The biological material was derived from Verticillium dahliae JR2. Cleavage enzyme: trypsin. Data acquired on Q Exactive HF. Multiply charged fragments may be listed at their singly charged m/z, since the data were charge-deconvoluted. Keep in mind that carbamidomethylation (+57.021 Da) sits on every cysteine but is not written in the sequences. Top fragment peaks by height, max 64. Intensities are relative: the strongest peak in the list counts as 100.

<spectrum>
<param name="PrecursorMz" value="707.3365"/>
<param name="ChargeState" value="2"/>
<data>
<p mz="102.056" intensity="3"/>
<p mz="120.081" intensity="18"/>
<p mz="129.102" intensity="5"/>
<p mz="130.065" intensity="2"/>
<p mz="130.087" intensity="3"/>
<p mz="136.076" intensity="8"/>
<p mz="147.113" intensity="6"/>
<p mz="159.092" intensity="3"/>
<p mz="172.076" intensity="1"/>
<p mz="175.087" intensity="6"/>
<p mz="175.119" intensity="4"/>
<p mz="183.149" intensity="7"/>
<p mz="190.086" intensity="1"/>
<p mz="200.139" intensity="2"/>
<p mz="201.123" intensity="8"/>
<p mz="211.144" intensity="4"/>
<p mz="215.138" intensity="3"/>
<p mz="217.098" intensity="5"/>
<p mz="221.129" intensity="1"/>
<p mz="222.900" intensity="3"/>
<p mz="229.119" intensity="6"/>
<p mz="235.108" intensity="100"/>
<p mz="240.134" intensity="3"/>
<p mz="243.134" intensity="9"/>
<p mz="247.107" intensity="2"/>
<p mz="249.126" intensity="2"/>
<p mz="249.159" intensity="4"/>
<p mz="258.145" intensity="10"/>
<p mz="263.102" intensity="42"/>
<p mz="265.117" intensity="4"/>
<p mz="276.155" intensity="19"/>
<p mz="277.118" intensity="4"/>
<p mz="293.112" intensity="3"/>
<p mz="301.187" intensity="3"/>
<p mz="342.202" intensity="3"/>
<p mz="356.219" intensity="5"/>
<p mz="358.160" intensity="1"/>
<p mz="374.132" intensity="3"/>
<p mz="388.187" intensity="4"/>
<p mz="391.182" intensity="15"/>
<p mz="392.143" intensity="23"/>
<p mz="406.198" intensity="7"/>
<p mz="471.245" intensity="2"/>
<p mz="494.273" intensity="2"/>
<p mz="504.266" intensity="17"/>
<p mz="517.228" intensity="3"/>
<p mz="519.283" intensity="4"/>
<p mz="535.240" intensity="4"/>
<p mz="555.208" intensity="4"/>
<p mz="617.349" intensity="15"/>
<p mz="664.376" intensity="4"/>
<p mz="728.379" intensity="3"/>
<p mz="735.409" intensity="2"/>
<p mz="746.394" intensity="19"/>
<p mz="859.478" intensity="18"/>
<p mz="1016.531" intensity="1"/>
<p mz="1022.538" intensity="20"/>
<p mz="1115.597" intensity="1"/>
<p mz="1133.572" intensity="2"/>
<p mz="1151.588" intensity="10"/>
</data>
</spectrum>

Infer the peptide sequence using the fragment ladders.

In neutral form, the 2+ precursor at m/z 707.3365 has a mass of 1412.658 Da.

y ions read from the C-terminal end; the starting point is water plus a proton (19.018):
y1 147.113: +128.095 = K
y2 276.155: +129.042 = E
y3 391.182: +115.027 = D
y4 504.266: +113.084 = L/I
y5 617.349: +113.083 = L/I
y6 746.394: +129.045 = E
y7 859.478: +113.084 = L/I
y8 1022.538: +163.060 = Y
y9 1151.588: +129.050 = E
From the last y ion up to MH+: 262.08 = a gap consistent with D + F, or D + M(+15.99), or M + M

For the b series, read from the N-terminus and start from a proton (1.007):
b2 263.102: +262.095 = a gap consistent with D + F, or M + M
b3 392.143: +129.041 = E
b4 555.208: +163.065 = Y

So far the sequence reads [262.095 Da]EYLELLDEK, with masses in place of the unread parts. Leu and Ile weigh the same, so both are written L.

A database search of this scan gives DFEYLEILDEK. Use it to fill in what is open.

DF weighs 262.095, for the gap of 262.095.
Total: 1412.671 Da calculated, 1412.658 Da from the precursor.

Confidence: highly likely, 90%
Peak labels: 102.056: imm E | 120.081: imm F | 129.102: y(1)-18 | 130.087: y(1)-17 | 136.076: imm Y | 147.113: y(1) | 201.123: internal-LD-28 | 215.138: internal-LE-28 | 229.119: internal-LD | 235.108: a(2) | 243.134: internal-LE | 258.145: y(2)-18 | 263.102: b(2) | 265.117: internal-EY-28 | 276.155: y(2) | 277.118: internal-FE | 293.112: internal-EY | 342.202: internal-ILD | 356.219: internal-LEI | 358.160: internal-LDE | 374.132: b(3)-18 | 388.187: internal-EYL-18 | 391.182: y(3) | 392.143: b(3) | 406.198: internal-EYL | 471.245: internal-EILD | 504.266: y(4) | 519.283: internal-YLEI | 535.240: internal-EYLE | 555.208: b(4) | 617.349: y(5) | 728.379: y(6)-18 | 746.394: y(6) | 859.478: y(7) | 1022.538: y(8) | 1133.572: y(9)-18 | 1151.588: y(9)